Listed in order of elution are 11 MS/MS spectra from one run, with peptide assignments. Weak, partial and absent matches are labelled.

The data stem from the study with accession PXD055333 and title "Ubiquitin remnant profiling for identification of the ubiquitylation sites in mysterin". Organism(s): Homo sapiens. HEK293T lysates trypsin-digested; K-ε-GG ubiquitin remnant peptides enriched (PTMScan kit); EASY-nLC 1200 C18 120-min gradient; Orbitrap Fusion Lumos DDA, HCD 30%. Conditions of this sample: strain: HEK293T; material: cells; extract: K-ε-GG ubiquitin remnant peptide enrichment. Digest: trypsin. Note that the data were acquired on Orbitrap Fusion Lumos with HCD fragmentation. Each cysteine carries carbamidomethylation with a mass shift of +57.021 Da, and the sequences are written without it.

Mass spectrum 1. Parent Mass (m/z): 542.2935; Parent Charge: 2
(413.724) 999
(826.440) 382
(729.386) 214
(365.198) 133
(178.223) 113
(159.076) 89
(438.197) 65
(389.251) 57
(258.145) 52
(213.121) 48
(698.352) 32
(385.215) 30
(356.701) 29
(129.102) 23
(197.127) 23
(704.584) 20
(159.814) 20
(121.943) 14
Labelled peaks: 389.251 y2 | 729.386 y6 | 365.198 y6(2+) | 826.440 y7 | 413.724 y7(2+) | 159.076 b2 | 258.145 b3 | 129.102 y1-H2O | 197.127 internal VP | 438.197 internal PPGAD
Suggested sequence: SAVPPGADK[+114.0429]K
Confidence in the match: fairly high, 85%
Runners-up: anything else [very low, 15%]
Calculated mass: 1082.5720 Da; Intensity explained: 87%; Bond coverage: 4 of 9; Protein match: Small ribosomal subunit protein eS10 (RPS10, P46783)

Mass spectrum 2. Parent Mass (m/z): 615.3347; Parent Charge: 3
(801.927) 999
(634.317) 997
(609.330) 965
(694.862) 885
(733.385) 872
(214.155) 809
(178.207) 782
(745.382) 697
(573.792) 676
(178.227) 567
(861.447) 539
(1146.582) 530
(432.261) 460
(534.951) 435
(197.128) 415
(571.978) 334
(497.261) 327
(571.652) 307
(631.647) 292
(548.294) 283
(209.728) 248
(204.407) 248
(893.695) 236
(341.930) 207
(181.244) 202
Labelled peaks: 432.261 y3 | 634.317 y5 | 733.385 y6 | 861.447 y7 | 1146.582 y10 | 573.792 y10(2+) | 694.862 y11(2+) | 745.382 y12(2+) | 497.261 y12(3+) | 801.927 y13(2+) | 534.951 y13(3+) | 214.155 a2 | 609.330 parent-H2O(3+)
Suggested sequence: QILTK[+114.0429]GEVQVSDKER
Confidence in the match: high, 99%
Calculated mass: 1842.9799 Da; Intensity explained: 69%; Bond coverage: 8 of 14; Protein match: Ribosome maturation protein SBDS (SBDS, Q9Y3A5)

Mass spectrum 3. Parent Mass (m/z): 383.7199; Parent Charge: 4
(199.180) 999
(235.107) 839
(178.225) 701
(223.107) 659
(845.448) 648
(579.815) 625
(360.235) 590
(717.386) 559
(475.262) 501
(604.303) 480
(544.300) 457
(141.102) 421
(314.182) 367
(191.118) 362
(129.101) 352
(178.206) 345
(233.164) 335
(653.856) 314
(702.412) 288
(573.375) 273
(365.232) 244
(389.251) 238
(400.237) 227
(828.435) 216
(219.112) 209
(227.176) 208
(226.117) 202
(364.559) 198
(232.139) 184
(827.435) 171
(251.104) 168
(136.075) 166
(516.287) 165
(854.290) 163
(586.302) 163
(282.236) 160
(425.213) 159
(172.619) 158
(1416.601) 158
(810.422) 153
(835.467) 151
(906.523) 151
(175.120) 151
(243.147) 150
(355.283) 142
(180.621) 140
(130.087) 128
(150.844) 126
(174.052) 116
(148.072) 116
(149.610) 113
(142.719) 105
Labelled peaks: 175.120 y1 | 232.139 y2 | 604.303 y6 | 845.448 y8 | 544.300 y9(2+) | 579.815 y10(2+) | 227.176 b2 | 586.302 y6-H2O | 827.435 y8-H2O | 828.435 y8-NH3 | 199.180 a2
Suggested sequence: LIFAK[+114.0429]IQDSLGGR
Confidence in the match: high, 98%
Calculated mass: 1530.8518 Da; Intensity explained: 28%; Bond coverage: 7 of 12; Protein match: Long-chain-fatty-acid--CoA ligase 5 (ACSL5, Q9ULC5)

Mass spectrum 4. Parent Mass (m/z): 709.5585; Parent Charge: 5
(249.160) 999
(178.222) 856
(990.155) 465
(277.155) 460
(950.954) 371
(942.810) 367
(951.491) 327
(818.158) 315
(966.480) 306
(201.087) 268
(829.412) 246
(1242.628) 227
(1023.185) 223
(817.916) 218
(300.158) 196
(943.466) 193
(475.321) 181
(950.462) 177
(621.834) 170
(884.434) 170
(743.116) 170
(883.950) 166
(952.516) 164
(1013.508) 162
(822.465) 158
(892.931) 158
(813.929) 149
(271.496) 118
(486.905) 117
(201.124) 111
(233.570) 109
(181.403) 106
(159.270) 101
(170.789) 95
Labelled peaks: 475.321 y4 | 822.465 y7 | 1242.628 y10 | 621.834 y10(2+) | 892.931 y15(2+) | 950.462 y16(2+) | 942.810 y24(3+) | 966.480 y25(3+) | 990.155 y26(3+) | 1023.185 y27(3+) | 277.155 b2 | 883.950 y15-H2O(2+) | 884.434 y15-NH3(2+) | 813.929 b15-H2O(2+) | 249.160 a2 | 201.087 internal AE | 201.124 internal IS | 300.158 internal AEV
Suggested sequence: YLAEVAAGDDK[+114.0429]KGIVDQSQQAYQEAFEISKK
Confidence in the match: low, 45%
Runners-up: YLAEVAAGDDKK[+114.0429]GIVDQSQQAYQEAFEISKK [low, 45%]
The doubt is over which residue is modified.
Protein match: 14-3-3 protein zeta/delta (YWHAZ, P63104)

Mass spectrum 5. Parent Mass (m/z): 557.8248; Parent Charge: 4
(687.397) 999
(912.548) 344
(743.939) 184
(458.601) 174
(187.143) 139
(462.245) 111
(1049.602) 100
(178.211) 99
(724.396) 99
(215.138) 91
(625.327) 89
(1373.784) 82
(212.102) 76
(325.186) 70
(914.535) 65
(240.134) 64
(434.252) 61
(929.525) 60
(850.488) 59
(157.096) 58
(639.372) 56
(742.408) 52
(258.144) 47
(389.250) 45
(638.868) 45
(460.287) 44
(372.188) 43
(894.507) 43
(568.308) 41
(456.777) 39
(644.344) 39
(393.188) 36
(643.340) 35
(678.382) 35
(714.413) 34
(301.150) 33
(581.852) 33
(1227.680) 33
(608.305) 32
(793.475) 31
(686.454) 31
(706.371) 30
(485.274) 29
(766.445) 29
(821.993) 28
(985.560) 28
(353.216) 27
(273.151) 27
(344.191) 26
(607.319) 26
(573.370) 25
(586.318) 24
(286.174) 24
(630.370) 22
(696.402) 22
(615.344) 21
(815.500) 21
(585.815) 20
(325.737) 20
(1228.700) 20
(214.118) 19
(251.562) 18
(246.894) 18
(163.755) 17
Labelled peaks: 389.250 y2 | 460.287 y3 | 573.370 y4 | 686.454 y5 | 815.500 y6 | 912.548 y7 | 456.777 y7(2+) | 1049.602 y8 | 581.852 y9(2+) | 638.868 y10(2+) | 1373.784 y11 | 687.397 y11(2+) | 458.601 y11(3+) | 743.939 y12(2+) | 793.475 y13(2+) | 821.993 y14(2+) | 850.488 y15(2+) | 929.525 y17(2+) | 157.096 b2 | 258.144 b3 | 586.318 b7 | 643.340 b8 | 742.408 b9 | 240.134 b3-H2O | 353.216 b4-H2O | 568.308 b7-H2O | 625.327 b8-H2O | 724.396 b9-H2O | 615.344 a8 | 714.413 a9 | 187.143 internal TI-CO | 212.102 internal PN | 214.118 internal GGV | 215.138 internal TI | 286.174 internal TIA | 301.150 internal SGGV | 325.186 internal LPN | 462.245 internal PNIH | 766.445 internal PELLAK[+114.0429] | 639.372 y10(2+)+i
Suggested sequence: GVTIASGGVLPNIHPELLAK[+114.0429]K
Confidence in the match: high, 99%
Calculated mass: 2227.2689 Da; Intensity explained: 82%; Bond coverage: 17 of 20; Protein match: Core histone macro-H2A.1 (MACROH2A1, O75367)

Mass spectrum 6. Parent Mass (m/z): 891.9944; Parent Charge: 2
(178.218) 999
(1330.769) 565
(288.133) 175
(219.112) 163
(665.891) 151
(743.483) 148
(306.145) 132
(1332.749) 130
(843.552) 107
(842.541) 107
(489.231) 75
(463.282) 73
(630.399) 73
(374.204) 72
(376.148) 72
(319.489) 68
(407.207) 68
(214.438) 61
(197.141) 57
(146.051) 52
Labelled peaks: 630.399 y4 | 743.483 y5 | 842.541 y6 | 1330.769 y10 | 665.891 y10(2+) | 219.112 b2 | 306.145 b3 | 288.133 b3-H2O | 376.148 internal PDY | 489.231 internal PDYL | 843.552 y6+i
Suggested sequence: FASFPDYLVIQIK[+114.0429]K
Confidence in the match: fairly high, 85%
Runners-up: anything else [very low, 15%]
Calculated mass: 1781.9716 Da; Intensity explained: 53%; Bond coverage: 6 of 13; Protein match: Ubiquitin carboxyl-terminal hydrolase 5 (USP5, P45974)

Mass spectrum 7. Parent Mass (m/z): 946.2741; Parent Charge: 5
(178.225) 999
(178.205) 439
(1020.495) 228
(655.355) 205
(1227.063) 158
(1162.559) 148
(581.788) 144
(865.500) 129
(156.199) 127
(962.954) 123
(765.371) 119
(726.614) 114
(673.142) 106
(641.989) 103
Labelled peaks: 962.954 y17(2+) | 655.355 b5 | 865.500 b7
Suggested sequence: YQIHIPLPPK[+114.0429]IDPTVTMMQVEEKPDVTYSDVGGCKEQIEK
Confidence in the match: very low, 25%
Runners-up: YQIHIPLPPKIDPTVTMMQVEEKPDVTYSDVGGCK[+114.0429]EQIEK [very low, 20%]; YQIHIPLPPKIDPTVTMMQVEEK[+114.0429]PDVTYSDVGGCKEQIEK [very low, 15%]; anything else [low, 40%]
The doubt is over which residue is modified.

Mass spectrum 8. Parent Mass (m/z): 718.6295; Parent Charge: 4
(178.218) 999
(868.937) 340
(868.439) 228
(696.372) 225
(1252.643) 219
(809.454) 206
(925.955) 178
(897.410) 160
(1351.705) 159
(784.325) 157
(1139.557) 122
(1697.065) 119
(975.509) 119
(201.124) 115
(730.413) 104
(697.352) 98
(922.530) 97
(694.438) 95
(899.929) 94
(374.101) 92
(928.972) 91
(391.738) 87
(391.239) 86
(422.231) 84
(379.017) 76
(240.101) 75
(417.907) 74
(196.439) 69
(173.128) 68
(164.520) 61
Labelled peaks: 784.325 y7 | 897.410 y8 | 1139.557 y9 | 1252.643 y10 | 1351.705 y11 | 868.439 y15(2+) | 925.955 y16(2+) | 696.372 b6 | 809.454 b7 | 922.530 b8 | 201.124 a2 | 868.937 y15(2+)+i
Suggested sequence: DIKPQNLLVDPDTAVLK[+114.0429]LCDFGSAK
Confidence in the match: fairly high, 90%
Calculated mass: 2870.4848 Da; Intensity explained: 47%; Bond coverage: 10 of 24; Protein match: Glycogen synthase kinase-3 alpha (GSK3A, P49840)

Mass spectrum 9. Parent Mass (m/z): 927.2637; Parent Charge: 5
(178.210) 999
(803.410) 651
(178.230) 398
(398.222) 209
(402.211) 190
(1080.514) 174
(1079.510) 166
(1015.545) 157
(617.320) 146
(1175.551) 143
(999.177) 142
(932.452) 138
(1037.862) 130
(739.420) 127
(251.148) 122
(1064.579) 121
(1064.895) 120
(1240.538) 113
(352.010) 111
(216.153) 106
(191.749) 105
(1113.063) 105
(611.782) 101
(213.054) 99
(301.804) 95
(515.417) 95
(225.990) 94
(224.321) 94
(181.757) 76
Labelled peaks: 803.410 y7 | 402.211 y7(2+) | 932.452 y8 | 1079.510 y9 | 251.148 b2 | 398.222 b3 | 1175.551 y10-CH4SO | 1080.514 y9+i
Suggested sequence: IHFPLATYAPVISAEK[+114.0429]AYHEQLTVAEITNACFEPANQM[+15.9949]VK
Confidence in the match: low, 60%
Runners-up: anything else [low, 40%]

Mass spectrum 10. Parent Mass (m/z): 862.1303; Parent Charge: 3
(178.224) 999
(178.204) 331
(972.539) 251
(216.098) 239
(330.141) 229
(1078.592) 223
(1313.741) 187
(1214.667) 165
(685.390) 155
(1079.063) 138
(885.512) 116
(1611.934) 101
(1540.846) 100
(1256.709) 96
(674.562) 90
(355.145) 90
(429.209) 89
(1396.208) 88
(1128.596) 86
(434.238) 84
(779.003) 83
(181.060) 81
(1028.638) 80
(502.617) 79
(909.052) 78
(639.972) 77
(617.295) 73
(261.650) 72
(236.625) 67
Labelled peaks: 685.390 y7 | 885.512 y9 | 972.539 y10 | 1214.667 y11 | 1313.741 y12 | 1078.592 y21(2+) | 216.098 b2 | 330.141 b3 | 429.209 b4
Suggested sequence: SQNVMAAASIANIVK[+114.0429]SSLGPVGLDK
Confidence in the match: fairly high, 90%
Calculated mass: 2583.3690 Da; Intensity explained: 36%; Bond coverage: 8 of 24; Protein match: T-complex protein 1 subunit alpha (TCP1, P17987)

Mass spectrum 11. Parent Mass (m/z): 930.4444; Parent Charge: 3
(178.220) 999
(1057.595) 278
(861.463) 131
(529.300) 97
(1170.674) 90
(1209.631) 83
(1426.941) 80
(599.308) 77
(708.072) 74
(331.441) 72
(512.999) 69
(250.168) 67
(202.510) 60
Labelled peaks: 861.463 y6 | 1057.595 y8 | 529.300 y8(2+) | 1170.674 y9
Suggested sequence: GMMDEEGNQFVAYFLPVEETLK[+114.0429]K
Confidence in the match: low, 55%
Runners-up: anything else [low, 45%]